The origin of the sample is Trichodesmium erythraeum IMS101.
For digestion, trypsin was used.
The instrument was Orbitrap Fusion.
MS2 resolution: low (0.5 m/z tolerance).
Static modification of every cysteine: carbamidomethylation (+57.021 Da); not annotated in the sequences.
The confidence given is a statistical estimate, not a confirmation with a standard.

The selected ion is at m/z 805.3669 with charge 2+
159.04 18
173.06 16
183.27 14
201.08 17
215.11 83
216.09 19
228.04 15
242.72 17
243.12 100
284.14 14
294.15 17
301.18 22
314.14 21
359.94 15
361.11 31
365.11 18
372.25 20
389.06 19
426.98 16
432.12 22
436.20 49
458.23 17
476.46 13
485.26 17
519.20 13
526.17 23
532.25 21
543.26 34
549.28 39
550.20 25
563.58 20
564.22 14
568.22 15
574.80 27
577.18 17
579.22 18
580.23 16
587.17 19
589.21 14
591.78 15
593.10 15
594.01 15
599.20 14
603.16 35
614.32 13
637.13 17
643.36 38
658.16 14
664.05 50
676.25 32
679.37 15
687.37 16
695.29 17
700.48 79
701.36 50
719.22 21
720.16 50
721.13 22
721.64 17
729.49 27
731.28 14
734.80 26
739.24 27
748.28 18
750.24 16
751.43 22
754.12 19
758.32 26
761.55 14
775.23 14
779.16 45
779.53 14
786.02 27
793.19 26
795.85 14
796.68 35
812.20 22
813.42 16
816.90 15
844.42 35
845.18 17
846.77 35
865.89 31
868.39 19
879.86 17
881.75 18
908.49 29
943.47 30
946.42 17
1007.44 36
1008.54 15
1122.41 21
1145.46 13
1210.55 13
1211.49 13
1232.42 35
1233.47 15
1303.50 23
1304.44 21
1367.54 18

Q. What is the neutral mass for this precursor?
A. Computed: 1608.719 Da. Method: (m/z − 1.00728) × 2.

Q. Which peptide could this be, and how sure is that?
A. LEASSDVDDELAAM[Oxidation]K (confidence 0.99)

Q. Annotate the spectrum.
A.
* 294.15 = y2
* 365.11 = y3
* 436.20 = y4
* 549.28 = y5
* 908.49 = y8
* 1007.44 = y9
* 1122.41 = y10
* 1367.54 = y13
* 243.12 = b2
* 314.14 = b3
* 603.16 = b6
* 532.25 = y5-NH3
* 215.11 = a2
* 796.68 = prec-H2O++
* 1008.54 = y9 isotope

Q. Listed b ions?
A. b2, b3 and b6.

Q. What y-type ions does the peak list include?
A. y2, y3, y4, y5, y8, y9, y10 and y13.